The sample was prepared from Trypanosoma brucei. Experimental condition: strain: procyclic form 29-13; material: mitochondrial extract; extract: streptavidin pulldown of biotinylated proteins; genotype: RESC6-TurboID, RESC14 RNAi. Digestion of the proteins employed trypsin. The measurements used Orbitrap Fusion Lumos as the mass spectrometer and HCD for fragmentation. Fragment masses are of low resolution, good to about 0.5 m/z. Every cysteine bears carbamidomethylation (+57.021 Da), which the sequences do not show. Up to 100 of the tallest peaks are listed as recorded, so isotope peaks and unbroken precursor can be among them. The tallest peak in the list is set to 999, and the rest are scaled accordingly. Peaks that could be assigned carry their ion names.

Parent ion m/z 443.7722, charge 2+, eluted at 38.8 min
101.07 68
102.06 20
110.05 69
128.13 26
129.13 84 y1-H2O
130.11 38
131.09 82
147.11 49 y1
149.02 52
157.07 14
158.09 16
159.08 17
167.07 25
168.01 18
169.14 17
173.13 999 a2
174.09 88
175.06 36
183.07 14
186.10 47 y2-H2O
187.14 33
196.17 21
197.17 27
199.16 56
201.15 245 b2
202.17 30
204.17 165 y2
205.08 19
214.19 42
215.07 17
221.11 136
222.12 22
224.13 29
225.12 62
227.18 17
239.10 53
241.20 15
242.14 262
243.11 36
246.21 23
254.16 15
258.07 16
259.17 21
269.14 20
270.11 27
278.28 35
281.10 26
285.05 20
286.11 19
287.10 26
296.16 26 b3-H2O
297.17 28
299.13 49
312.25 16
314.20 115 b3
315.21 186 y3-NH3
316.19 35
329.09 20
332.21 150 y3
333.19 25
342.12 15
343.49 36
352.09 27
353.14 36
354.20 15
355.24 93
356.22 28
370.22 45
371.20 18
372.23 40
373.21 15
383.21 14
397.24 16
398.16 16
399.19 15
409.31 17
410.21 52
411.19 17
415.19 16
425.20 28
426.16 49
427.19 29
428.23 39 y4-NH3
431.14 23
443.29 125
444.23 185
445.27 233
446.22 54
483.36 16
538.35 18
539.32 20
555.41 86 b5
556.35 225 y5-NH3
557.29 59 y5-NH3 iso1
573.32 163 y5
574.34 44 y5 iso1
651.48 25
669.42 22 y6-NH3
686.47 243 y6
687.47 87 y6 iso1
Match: SLIQLQGK (95%)
PTMs: none
Molecular formula: C39H71N11O12
Theoretical neutral mass: 885.5284 Da
Share of listed intensity explained: 48%
Cleavages seen: 5 of 7
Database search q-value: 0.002
Protein match: Uncharacterized protein (Tb10.26.0630, Q389K6)
Position in protein: 1285-1292
Organism: Trypanosoma brucei
Measured neutral mass: 885.530 Da